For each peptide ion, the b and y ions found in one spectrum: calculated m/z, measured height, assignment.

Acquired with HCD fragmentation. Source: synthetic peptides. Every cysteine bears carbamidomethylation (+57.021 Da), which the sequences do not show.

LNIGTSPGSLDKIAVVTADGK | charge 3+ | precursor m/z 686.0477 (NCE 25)
147.1128	11	y1
204.1343	17	y2
228.1343	33	b2
319.1612	6	y3
341.2183	4	b3
390.1983	6	y4
437.2556	3	y9 2+
491.2460	15	y5
499.2875	4	b5
501.3031	4	y10 2+
586.3195	9	b6
590.3144	18	y6
689.3828	16	y7
735.9117	100	y15 2+
760.4199	21	y8
779.4278	39	y16 2+
829.9516	5	y17 2+
873.5040	10	y9
1470.8163	6	y15

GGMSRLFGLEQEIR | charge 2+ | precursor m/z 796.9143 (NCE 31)
175.1190	74	y1
246.0907	5	b3
288.2030	100	y2
333.1227	4	b4
417.2456	5	y3
489.2238	15	b5
545.3042	35	y4
588.7952	5	b11 2+
602.3079	7	b6
653.3165	10	b12 2+
674.3726	13	y11 2+
749.3763	10	b7
768.4036	4	y13 2+
787.4308	39	y6
806.3978	7	b8
844.4523	38	y7
919.4818	14	b9
991.5208	35	y8
1048.5244	37	b10
1104.6047	32	y9
1176.5830	11	b11
1305.6256	80	b12
1418.7097	25	b13

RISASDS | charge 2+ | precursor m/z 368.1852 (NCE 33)
106.0499	100	y1
221.0768	28	y2
258.1505	8	b5 2+
270.1924	24	b2
357.2245	70	b3
428.2616	64	b4
515.2936	37	b5
630.3206	64	b6

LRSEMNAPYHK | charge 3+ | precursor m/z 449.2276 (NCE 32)
147.1128	17	y1
270.1924	10	b2
272.6476	17	y4 2+
284.1717	47	y2
308.1661	4	y5 2+
309.1574	5	b5 2+
366.1789	3	b6 2+
401.6974	5	b7 2+
447.2350	20	y3
486.2671	100	b4
544.2878	78	y4
615.3250	22	y5
617.3076	66	b5
729.3679	6	y6
731.3505	83	b6
802.3876	8	b7

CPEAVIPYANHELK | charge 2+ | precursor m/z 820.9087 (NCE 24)
258.0907	5	b2
387.1333	13	b3
458.1704	23	b4
557.2388	45	b5
640.3413	3	y5
670.3229	43	b6
747.8559	3	b13 2+
971.4945	100	y8
1084.5786	40	y9
1183.6470	18	y10
1254.6841	4	y11

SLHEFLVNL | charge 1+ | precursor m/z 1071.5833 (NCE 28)
338.1823	30	b3
467.2249	65	b4
614.2933	85	b5
727.3774	100	b6
826.4457	85	b7
871.4672	14	y7
940.4887	24	b8

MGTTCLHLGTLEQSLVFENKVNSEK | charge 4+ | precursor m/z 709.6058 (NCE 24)
147.1128	6	y1
189.0692	13	b2
290.1169	5	b3
363.1874	2	y3
409.7220	3	y7 2+
457.7148	1	b8 2+
477.2303	4	y4
547.7775	5	y9 2+
576.2988	4	y5
597.3117	5	y10 2+
622.3265	2	y16 3+
641.3337	2	y17 3+
653.8537	7	y11 2+
657.8127	4	b12 2+
697.3698	8	y12 2+
724.7147	3	y19 3+
761.3990	7	y13 2+
765.3580	4	b14 2+
815.7529	10	y21 3+
818.4366	4	y7
821.9000	2	b15 2+
825.9203	7	y14 2+
849.4355	23	y22 3+
871.4342	5	b16 2+
882.4623	5	y15 2+
883.1180	28	y23 3+
902.1252	100	y24 3+
932.9862	3	y16 2+
947.4792	4	y8
961.4969	12	y17 2+
1018.0389	6	y18 2+
1086.5684	2	y19 2+
1094.5476	7	y9

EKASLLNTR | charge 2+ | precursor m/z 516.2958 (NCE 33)
175.1190	4	y1
258.1448	4	b2
276.1666	4	y2
329.1819	10	b3
390.2096	13	y3
416.2140	1	b4
451.7745	10	y8 2+
503.2936	28	y4
529.2980	1	b5
616.3777	18	y5
703.4097	54	y6
756.4250	4	b7
774.4468	100	y7
902.5418	1	y8

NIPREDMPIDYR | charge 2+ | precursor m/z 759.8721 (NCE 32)
175.1190	8	y1
228.1343	2	b2
338.1823	100	y2
481.2881	1	b4
610.3307	2	b5
646.3086	5	y10 2+
663.3461	3	y5
725.3577	19	b6
794.3865	13	y6
856.3982	5	b7
909.4135	1	y7
1066.5350	2	b9
1181.5619	58	b10